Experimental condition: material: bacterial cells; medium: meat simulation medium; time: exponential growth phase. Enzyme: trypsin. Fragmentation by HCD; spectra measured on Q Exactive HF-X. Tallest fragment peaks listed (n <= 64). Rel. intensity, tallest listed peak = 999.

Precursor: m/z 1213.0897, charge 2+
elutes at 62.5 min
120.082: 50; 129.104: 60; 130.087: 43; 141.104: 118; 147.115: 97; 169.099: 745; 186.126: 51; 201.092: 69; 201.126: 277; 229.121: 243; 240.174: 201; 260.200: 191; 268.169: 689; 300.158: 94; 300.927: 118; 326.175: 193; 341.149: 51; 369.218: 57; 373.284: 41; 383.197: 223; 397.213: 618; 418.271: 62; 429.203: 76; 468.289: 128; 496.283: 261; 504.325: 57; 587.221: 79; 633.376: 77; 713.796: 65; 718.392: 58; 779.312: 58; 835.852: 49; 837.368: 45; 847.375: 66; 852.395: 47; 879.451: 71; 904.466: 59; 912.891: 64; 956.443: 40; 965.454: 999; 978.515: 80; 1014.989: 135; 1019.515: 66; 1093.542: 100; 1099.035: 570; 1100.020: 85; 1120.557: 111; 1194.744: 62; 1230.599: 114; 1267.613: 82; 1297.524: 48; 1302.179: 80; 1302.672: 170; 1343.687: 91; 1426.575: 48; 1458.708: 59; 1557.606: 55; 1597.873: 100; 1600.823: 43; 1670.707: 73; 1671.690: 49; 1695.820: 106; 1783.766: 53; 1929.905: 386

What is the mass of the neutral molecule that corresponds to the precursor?
Take the m/z, subtract 1.00728, multiply what remains by 2, and you get 2424.165 Da.

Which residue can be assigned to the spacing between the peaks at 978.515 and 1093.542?
Gap of 115.027 observed, consistent with residue mass 115.027 for aspartate (D).

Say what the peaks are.
129.104 y1-H2O; 130.087 y1-NH3; 141.104 int. PA-CO; 147.115 y1; 169.099 int. PA; 201.126 a2; 229.121 b2; 260.200 y2; 268.169 int. PAV; 326.175 b3; 341.149 int. PEN; 369.218 a4; 373.284 y3; 397.213 b4; 468.289 a5; 496.283 b5; 504.325 y4; 587.221 int. PENMD; 633.376 y5; 879.451 y7; 956.443 y16-H2O++; 965.454 y16++; 978.515 y8; 1014.989 y17++; 1093.542 y9; 1099.035 y19++; 1230.599 y10; 1343.687 y11; 1458.708 y12; 1929.905 y16

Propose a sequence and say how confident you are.
DIPAVPENMDLHDVMDEMIIK
Confidence: near certain, 99%
Close rivals: none

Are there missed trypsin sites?
The peptide contains none.

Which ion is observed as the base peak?
The signal at m/z 965.454 corresponds to y16++, namely the last 16 residues (PENMDLHDVMDEMIIK), charge 2+.